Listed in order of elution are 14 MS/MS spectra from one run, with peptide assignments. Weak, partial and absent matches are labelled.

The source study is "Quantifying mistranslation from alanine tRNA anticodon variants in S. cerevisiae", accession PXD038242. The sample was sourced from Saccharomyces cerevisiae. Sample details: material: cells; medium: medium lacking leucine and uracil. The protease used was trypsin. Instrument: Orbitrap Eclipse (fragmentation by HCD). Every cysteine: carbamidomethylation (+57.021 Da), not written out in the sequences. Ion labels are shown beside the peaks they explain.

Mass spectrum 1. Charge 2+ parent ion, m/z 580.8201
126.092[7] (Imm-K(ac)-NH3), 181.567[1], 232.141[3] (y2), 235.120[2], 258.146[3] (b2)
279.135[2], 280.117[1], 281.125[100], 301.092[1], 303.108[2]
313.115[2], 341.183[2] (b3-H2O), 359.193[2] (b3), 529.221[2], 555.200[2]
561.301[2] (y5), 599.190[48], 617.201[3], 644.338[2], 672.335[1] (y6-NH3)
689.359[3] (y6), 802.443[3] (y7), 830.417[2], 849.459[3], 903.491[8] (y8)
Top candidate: SK[Acetyl]TIQTIDGR
Conf.: 85%
Could also be: -
Calculated monoisotopic mass: 1159.6197 Da
Share of listed intensity explained: 17%
Cleavages seen: 5 of 9
Observed mass: 1159.626 Da
Peptide ends: one end was not made by the enzyme

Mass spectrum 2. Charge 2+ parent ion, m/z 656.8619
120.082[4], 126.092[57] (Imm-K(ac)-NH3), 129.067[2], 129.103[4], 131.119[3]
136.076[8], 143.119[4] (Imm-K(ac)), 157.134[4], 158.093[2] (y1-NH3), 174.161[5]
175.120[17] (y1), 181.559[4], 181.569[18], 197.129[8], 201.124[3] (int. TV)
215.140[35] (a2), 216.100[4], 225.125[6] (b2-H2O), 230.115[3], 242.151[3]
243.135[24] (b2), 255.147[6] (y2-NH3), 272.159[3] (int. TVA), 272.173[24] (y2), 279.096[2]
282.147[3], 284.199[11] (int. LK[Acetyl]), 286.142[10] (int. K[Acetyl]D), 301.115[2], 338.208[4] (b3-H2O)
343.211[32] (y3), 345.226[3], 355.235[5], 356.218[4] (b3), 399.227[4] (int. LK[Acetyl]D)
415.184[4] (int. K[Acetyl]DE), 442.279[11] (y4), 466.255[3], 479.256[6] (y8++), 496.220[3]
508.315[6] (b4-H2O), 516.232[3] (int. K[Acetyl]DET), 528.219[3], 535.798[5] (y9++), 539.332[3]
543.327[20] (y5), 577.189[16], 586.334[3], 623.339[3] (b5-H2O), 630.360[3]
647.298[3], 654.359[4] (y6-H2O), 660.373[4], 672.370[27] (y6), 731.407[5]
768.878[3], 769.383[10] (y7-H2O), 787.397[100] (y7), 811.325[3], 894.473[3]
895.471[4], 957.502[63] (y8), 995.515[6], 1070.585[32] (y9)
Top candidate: ELLK[Acetyl]DETVAPR
Conf.: 99%
Could also be: -
Calculated monoisotopic mass: 1311.7034 Da
Share of listed intensity explained: 78%
Cleavages seen: 9 of 10
Observed mass: 1311.709 Da
Peptide ends: one end was not made by the enzyme

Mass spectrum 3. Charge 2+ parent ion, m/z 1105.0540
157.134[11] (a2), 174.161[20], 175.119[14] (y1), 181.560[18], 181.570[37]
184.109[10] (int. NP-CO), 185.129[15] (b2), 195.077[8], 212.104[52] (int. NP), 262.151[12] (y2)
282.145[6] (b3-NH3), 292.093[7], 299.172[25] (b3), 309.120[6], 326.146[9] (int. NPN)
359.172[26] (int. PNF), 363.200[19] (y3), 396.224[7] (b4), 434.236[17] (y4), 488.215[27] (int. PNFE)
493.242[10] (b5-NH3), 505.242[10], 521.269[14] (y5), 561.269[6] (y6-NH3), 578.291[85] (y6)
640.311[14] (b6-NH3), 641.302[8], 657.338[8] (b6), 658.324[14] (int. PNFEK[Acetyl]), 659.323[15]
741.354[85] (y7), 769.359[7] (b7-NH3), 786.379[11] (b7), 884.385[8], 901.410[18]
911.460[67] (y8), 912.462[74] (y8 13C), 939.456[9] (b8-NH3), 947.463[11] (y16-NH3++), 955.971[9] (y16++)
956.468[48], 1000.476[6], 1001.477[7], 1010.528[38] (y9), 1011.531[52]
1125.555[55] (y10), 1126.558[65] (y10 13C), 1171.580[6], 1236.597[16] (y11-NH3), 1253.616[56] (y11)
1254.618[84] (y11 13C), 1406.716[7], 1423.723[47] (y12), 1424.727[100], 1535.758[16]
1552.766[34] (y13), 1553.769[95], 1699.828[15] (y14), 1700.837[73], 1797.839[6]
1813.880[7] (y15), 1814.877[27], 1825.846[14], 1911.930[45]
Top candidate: LANPNFEK[Acetyl]QDVK[Acetyl]YGSATSR
Conf.: 90%
Could also be: -
Calculated monoisotopic mass: 2208.0811 Da
Share of listed intensity explained: 62%
Cleavages seen: 17 of 18
Observed mass: 2208.093 Da

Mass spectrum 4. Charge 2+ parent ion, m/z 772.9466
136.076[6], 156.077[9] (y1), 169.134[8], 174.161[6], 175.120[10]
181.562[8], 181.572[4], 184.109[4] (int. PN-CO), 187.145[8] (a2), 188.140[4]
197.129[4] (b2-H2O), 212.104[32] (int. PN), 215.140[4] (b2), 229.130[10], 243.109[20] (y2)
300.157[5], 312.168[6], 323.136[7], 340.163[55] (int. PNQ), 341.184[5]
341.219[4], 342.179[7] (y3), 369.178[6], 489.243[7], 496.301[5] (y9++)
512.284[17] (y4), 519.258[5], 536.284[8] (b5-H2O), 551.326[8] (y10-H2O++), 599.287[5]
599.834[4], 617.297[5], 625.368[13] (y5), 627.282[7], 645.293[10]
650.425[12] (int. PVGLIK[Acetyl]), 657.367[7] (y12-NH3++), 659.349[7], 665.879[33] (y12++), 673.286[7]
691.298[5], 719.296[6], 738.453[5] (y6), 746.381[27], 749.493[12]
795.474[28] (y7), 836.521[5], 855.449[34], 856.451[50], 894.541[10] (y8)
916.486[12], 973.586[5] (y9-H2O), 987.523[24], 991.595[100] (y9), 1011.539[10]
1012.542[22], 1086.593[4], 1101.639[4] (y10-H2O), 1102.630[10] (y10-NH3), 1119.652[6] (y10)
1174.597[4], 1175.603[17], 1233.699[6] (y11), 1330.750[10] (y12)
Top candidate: LTPNQPVGLIK[Acetyl]VSH
Conf.: 99%
Could also be: -
Calculated monoisotopic mass: 1543.8722 Da
Share of listed intensity explained: 53%
Cleavages seen: 12 of 13
Observed mass: 1543.879 Da
Peptide ends: one end was not made by the enzyme

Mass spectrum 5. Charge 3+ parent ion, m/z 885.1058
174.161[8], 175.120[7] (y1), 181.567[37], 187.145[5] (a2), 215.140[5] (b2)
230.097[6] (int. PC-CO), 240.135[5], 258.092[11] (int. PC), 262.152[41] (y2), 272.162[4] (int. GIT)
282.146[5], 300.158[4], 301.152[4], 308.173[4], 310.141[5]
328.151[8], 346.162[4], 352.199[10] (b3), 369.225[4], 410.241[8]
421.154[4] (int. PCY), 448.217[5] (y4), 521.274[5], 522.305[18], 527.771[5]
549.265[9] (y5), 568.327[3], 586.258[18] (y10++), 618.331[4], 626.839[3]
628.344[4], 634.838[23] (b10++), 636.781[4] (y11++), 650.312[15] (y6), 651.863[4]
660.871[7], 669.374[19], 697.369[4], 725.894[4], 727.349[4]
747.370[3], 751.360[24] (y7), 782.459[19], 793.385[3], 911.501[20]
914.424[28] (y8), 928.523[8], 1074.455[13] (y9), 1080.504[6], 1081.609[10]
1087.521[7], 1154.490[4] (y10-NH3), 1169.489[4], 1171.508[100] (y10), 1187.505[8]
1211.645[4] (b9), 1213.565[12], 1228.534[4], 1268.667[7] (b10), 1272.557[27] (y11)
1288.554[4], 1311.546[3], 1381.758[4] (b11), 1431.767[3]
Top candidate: TLHKFLEK[Succinyl]NGITPCYTTTADSR
Conf.: 50%
Could also be: TLHKFIEK[Succinyl]NGITPCYTTTADSR (prob. 25%)
Mass alone cannot separate the I and L versions.
Observed mass: 2652.296 Da

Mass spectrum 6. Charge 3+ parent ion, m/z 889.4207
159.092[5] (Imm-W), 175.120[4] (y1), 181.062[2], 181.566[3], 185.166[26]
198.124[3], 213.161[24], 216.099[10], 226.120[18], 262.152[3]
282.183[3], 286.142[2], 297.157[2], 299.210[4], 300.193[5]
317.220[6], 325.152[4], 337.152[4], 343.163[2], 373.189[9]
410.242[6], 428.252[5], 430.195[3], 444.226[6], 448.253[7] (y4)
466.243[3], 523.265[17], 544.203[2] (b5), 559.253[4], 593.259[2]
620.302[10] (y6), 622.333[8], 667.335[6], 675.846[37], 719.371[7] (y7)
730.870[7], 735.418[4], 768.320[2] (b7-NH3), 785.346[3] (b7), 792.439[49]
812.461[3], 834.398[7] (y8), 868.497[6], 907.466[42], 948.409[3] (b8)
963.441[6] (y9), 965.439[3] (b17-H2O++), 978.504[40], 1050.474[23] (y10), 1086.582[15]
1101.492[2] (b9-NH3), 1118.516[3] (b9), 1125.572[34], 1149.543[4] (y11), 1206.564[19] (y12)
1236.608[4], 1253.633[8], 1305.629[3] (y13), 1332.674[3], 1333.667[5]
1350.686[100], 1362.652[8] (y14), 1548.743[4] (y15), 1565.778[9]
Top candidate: NADNEK[Acetyl]AYK[Acetyl]WGVGVSEDVGDSSVR
Conf.: 80%
Could also be: -
Observed mass: 2665.240 Da

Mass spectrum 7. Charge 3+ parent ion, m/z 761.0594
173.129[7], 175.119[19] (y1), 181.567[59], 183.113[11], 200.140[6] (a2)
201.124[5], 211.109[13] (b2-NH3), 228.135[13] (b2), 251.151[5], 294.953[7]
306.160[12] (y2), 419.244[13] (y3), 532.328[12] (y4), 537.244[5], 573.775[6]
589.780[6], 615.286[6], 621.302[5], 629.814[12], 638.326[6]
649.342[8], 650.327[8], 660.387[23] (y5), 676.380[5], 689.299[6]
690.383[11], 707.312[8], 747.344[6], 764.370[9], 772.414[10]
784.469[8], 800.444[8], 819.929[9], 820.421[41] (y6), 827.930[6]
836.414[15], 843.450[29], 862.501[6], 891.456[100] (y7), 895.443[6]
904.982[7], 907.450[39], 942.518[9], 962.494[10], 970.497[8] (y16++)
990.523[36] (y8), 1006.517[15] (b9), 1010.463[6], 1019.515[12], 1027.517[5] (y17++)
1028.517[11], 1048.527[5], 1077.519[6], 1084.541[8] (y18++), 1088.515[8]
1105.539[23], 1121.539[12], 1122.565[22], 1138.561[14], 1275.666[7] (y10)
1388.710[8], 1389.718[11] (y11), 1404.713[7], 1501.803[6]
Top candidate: LNNNGIH[Oxidation]INNK[Carbamyl]VACQLIMR
Conf.: 90%
Could also be: -
Calculated monoisotopic mass: 2280.1579 Da
Share of listed intensity explained: 41%
Cleavages seen: 13 of 18
Observed mass: 2280.156 Da

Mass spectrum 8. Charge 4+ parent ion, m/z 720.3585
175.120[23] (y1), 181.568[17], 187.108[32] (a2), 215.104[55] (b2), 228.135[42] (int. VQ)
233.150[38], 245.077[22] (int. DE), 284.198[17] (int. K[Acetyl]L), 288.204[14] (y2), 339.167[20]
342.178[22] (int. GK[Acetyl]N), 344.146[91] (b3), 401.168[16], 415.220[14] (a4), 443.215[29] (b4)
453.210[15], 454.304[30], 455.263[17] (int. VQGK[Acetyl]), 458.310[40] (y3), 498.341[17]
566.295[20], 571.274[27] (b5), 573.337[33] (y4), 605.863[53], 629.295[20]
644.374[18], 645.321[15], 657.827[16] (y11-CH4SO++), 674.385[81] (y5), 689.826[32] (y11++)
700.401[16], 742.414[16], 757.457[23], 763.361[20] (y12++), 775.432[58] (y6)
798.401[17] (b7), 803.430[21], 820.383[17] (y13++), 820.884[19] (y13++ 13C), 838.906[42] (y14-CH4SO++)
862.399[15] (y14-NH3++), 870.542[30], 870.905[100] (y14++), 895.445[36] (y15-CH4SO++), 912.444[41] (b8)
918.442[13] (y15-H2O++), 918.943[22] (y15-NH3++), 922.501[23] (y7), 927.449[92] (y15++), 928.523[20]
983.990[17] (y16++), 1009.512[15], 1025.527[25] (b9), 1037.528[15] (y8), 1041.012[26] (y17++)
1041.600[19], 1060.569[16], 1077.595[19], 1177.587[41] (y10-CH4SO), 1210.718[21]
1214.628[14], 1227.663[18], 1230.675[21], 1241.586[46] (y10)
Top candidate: VDEVQGK[Acetyl]NLLTNFHGM[Oxidation]DFTTDK[Acetyl]LR
Conf.: 90%
Could also be: -
Calculated monoisotopic mass: 2877.3967 Da
Share of listed intensity explained: 70%
Cleavages seen: 20 of 23
Observed mass: 2877.405 Da

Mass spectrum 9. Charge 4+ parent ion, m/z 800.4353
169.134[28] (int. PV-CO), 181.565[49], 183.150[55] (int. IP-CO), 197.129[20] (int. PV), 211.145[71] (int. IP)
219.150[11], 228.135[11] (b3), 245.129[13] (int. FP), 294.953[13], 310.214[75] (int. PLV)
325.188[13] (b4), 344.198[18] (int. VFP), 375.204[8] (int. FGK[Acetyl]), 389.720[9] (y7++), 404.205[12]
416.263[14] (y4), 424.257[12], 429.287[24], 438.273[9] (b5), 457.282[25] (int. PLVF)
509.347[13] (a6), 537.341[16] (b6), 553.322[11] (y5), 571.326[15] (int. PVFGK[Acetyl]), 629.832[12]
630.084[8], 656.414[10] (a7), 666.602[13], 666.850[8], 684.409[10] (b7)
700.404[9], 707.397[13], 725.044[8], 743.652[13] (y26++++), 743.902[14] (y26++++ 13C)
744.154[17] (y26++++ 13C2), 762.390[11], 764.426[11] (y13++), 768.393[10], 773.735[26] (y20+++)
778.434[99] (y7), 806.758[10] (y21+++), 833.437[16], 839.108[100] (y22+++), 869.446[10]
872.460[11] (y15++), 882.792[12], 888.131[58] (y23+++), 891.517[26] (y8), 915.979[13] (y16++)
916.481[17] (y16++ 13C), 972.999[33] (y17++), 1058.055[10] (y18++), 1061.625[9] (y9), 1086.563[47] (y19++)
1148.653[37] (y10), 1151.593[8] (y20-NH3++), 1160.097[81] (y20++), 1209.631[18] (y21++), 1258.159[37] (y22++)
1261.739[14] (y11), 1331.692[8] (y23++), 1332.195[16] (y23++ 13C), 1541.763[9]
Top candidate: GGIPLVFPVFGK[Acetyl]NSTDEHLSK[Acetyl]LPQHGLAR
Conf.: 90%
Could also be: -
Calculated monoisotopic mass: 3197.6986 Da
Share of listed intensity explained: 82%
Cleavages seen: 20 of 28
Observed mass: 3197.712 Da

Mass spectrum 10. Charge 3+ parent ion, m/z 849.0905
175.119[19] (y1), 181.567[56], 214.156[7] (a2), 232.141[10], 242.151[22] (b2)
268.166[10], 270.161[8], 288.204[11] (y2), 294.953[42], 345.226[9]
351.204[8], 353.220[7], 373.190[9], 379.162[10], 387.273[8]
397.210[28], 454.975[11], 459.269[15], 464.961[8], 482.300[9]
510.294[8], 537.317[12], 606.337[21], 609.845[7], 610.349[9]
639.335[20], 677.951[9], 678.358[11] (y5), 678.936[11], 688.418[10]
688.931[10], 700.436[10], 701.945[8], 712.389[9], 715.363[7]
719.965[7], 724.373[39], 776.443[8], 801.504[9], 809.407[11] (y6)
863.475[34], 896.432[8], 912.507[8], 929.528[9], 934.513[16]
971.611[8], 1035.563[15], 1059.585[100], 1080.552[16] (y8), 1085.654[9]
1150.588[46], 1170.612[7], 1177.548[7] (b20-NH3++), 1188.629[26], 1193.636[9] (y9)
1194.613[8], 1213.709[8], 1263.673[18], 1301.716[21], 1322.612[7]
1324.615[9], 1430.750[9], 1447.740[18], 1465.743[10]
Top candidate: LQAANSM[Oxidation]EYTGK[Acetyl]ITK[Acetyl]MFQDIR
Conf.: 30%
Could also be: -
Observed mass: 2544.250 Da

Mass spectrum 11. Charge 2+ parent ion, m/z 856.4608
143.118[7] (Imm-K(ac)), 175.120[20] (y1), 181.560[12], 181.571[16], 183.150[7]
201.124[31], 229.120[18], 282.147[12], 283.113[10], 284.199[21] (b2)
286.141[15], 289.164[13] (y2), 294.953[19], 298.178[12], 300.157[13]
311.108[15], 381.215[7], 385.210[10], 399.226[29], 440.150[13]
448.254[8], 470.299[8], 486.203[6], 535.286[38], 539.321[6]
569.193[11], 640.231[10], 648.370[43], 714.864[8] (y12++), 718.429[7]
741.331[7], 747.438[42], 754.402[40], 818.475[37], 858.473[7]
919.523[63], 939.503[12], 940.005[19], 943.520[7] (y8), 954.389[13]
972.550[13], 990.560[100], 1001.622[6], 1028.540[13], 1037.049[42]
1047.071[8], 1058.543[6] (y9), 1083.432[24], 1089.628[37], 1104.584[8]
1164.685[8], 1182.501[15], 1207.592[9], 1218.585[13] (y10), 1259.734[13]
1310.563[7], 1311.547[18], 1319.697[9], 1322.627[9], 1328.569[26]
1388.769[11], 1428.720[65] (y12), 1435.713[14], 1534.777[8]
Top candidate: IK[Acetyl]PLCDLLEIADNR
Conf.: 75%
Could also be: -
Observed mass: 1710.907 Da

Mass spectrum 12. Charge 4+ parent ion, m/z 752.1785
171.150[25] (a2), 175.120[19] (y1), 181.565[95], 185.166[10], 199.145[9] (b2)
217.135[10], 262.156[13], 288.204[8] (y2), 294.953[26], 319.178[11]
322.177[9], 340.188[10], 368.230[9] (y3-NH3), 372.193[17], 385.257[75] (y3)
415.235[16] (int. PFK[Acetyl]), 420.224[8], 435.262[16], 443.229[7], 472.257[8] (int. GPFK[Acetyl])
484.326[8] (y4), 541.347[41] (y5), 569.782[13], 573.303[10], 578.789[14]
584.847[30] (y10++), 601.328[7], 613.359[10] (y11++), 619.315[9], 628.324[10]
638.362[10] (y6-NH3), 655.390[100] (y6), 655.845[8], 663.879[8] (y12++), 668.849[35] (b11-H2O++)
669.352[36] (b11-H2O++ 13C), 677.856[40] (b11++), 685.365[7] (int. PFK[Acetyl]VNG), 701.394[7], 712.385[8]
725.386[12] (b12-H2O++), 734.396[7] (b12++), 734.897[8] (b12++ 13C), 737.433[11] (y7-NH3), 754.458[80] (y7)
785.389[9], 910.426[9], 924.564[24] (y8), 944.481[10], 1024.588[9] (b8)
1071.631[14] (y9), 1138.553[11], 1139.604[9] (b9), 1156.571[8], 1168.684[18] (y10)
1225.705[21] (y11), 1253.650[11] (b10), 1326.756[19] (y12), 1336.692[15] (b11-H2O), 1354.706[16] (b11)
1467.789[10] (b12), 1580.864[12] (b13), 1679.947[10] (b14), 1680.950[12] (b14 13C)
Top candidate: VVYLK[Acetyl]HLEDNTLLVTGPFK[Acetyl]VNGVPLR
Conf.: 85%
Could also be: -
Calculated monoisotopic mass: 3004.6750 Da
Share of listed intensity explained: 69%
Cleavages seen: 19 of 25
Observed mass: 3004.685 Da

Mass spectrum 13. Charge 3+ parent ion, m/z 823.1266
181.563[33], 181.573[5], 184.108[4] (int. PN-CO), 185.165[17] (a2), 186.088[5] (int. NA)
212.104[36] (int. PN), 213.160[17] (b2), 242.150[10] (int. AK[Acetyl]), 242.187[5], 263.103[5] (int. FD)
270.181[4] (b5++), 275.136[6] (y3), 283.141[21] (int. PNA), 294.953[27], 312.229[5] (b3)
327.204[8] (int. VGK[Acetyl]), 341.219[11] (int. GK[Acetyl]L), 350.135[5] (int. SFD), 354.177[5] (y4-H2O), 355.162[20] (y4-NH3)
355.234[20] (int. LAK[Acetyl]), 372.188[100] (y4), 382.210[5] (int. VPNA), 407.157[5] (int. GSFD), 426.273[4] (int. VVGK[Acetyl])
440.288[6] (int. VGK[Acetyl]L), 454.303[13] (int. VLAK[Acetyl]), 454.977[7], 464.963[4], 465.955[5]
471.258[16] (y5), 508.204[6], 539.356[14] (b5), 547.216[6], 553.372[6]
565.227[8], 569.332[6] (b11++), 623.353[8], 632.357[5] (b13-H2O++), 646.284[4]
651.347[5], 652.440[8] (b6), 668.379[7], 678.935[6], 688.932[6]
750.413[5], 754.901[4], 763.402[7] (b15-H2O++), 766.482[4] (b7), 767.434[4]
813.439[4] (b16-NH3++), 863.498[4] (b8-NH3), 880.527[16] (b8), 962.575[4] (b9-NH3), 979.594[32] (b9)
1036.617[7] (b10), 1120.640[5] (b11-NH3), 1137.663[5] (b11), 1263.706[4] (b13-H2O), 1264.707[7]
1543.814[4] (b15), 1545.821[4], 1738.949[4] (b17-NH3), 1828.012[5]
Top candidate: IVVGK[Acetyl]LNNVGTGSFDVLAK[Acetyl]VPNAA
Conf.: 90%
Could also be: -
Calculated monoisotopic mass: 2466.3482 Da
Share of listed intensity explained: 73%
Cleavages seen: 13 of 23
Observed mass: 2466.358 Da

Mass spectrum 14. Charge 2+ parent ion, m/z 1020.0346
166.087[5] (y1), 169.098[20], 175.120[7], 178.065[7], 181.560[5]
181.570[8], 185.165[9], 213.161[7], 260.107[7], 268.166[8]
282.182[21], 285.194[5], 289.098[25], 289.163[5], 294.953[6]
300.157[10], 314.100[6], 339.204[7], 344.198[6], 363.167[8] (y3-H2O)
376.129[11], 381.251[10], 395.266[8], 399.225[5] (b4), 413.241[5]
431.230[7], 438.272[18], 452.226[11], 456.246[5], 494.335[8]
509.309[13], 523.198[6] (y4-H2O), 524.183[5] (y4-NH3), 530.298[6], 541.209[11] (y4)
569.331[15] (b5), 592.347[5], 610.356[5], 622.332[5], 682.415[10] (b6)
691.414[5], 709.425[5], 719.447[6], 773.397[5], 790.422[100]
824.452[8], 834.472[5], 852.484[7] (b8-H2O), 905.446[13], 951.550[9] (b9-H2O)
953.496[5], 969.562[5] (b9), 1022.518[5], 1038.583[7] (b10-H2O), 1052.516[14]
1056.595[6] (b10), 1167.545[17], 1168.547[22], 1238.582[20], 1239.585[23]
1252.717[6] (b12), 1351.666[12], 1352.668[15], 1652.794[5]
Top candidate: LGVEK[Acetyl]LSTVSPVFVCQSF
Conf.: 90%
Could also be: -
Calculated monoisotopic mass: 2038.0445 Da
Share of listed intensity explained: 15%
Cleavages seen: 8 of 17
Observed mass: 2038.055 Da
Peptide ends: one end was not made by the enzyme